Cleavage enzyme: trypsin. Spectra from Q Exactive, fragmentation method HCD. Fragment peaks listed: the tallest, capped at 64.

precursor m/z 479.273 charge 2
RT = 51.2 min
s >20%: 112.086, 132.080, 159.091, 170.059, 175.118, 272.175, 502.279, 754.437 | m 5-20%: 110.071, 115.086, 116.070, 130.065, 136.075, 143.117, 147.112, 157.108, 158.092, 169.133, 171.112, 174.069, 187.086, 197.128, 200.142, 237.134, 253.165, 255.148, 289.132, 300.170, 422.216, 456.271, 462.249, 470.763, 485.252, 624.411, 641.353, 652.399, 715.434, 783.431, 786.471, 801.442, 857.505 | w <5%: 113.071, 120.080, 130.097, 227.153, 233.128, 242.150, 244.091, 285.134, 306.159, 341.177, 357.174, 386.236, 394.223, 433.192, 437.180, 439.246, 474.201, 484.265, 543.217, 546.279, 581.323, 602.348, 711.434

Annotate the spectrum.
| m/z | ion |
|---|---|
| 112.086 | imm R-NH3 |
| 157.108 | y1-H2O |
| 158.092 | y1-NH3 |
| 159.091 | imm W |
| 169.133 | int. PV-CO |
| 175.118 | y1 |
| 197.128 | int. PV |
| 272.175 | a2 |
| 289.132 | y2-NH3 |
| 300.170 | b2 |
| 306.159 | y2 |
| 386.236 | y6++ |
| 439.246 | b3-NH3 |
| 456.271 | b3 |
| 470.763 | precursor-NH3++ |
| 484.265 | y4-H2O |
| 485.252 | y4-NH3 |
| 502.279 | y4 |
| 641.353 | y5-NH3 |
| 754.437 | y6-NH3 |
| 783.431 | b6 |

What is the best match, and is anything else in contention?
WLRPVMR [0.98]

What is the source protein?
SWI/SNF complex subunit SMARCC1 (SMARCC1, Q92922), residues 218 to 224.